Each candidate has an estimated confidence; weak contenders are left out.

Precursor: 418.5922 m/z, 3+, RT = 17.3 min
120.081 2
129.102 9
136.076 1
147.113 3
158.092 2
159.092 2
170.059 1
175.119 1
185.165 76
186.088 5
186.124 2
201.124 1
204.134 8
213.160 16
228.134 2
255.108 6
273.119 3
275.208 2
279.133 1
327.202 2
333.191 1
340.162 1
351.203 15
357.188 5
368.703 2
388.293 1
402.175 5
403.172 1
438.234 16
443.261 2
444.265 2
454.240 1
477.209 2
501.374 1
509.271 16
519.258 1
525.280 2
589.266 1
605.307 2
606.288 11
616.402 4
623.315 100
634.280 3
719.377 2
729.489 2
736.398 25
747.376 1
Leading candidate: KNNPAIDILKK
Match probability: 0.90
Close rivals: none
Chemical formula: C56H100N16O16
Calculated mass: 1252.7503 Da
Precursor error: +3.5 ppm
Explained intensity: 9%
Bond coverage: 8 of 10
Protein match: TonB-dependent receptor plug (Celly_1957, F0RD78)
Position in protein: 114-124
Protein's organism: Cellulophaga lytica
Precursor neutral mass: 1252.755 Da
Order not shown by the fragments: K1-N3
Annotation:
120.081 2 ?
129.102 9 y(1)-H2O
136.076 1 ?
147.113 3 y(1)
158.092 2 ?
159.092 2 ?
170.059 1 ?
175.119 1 ?
185.165 76 ?
186.088 5 ?
186.124 2 ?
201.124 1 ?
204.134 8 ?
213.160 16 ?
228.134 2 ?
255.108 6 ?
273.119 3 ?
275.208 2 y(2)
279.133 1 ?
327.202 2 ?
333.191 1 ?
340.162 1 b(3)-NH3
351.203 15 ?
357.188 5 b(3)
368.703 2 ?
388.293 1 y(3)
402.175 5 ?
403.172 1 ?
438.234 16 ?
443.261 2 ?
444.265 2 ?
454.240 1 b(4)
477.209 2 ?
501.374 1 y(4)
509.271 16 ?
519.258 1 ?
525.280 2 b(5)
589.266 1 ?
605.307 2 ?
606.288 11 ?
616.402 4 y(5)
623.315 100 ?
634.280 3 ?
719.377 2 ?
729.489 2 y(6)
736.398 25 ?
747.376 1 ?
Looks chimeric with: VINASFGK (2+), giving y(2) 204.13, b(2) 213.16, b(3) 327.20, y(3) 351.20, y(4) 438.23, y(5) 509.27, y(6) 623.32, y(7) 736.40

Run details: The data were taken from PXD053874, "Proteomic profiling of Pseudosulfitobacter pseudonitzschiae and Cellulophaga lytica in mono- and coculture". Species listed for the study: Cellulophaga lytica and Pseudosulfitobacter pseudonitzschiae. Experimental condition: material: cells from agar colonies; medium: RMAR agar (1.2% agar). For digestion, trypsin was used. Which instrument and fragmentation? Orbitrap Exploris 480 and HCD.